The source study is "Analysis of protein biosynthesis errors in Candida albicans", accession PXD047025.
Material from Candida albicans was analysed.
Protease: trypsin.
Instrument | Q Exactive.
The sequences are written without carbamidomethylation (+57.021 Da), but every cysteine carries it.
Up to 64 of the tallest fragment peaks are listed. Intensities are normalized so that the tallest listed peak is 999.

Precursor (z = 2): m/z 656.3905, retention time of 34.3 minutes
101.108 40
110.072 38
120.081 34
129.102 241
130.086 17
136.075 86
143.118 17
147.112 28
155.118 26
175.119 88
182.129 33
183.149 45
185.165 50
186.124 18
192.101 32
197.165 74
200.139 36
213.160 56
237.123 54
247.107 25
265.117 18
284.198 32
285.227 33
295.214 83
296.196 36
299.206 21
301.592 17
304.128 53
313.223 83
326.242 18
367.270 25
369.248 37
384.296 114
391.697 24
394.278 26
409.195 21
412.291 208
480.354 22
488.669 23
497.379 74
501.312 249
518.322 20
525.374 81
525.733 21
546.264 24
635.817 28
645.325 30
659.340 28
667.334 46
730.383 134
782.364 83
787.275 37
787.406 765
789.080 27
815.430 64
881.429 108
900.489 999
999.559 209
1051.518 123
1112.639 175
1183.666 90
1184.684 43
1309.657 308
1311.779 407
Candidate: KALVIGGGDGGVLR, 0.99
Theoretical neutral mass: 1310.7670 Da
Error: -0.4 ppm
Share of listed intensity explained: 67%
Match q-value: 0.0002
From protein: Spermidine synthase (SPE3, Q59Z50)
Organism: Candida albicans
Measured neutral mass: 1310.766 Da
Annotation: {"101.108": "a1", "175.119": "y1", "182.129": "b2-H2O", "185.165": "int(LV-CO)", "200.139": "b2", "213.160": "int(LV)", "284.198": "int(ALV)", "285.227": "a3", "295.214": "b3-H2O", "296.196": "b3-NH3", "313.223": "b3", "326.242": "int(LVI)", "384.296": "a4", "394.278": "b4-H2O", "412.291": "b4", "497.379": "a5", "501.312": "y5", "525.374": "b5", "730.383": "y8", "787.406": "y9", "900.489": "y10", "999.559": "y11", "1112.639": "y12", "1183.666": "y13", "1311.779": "parent"}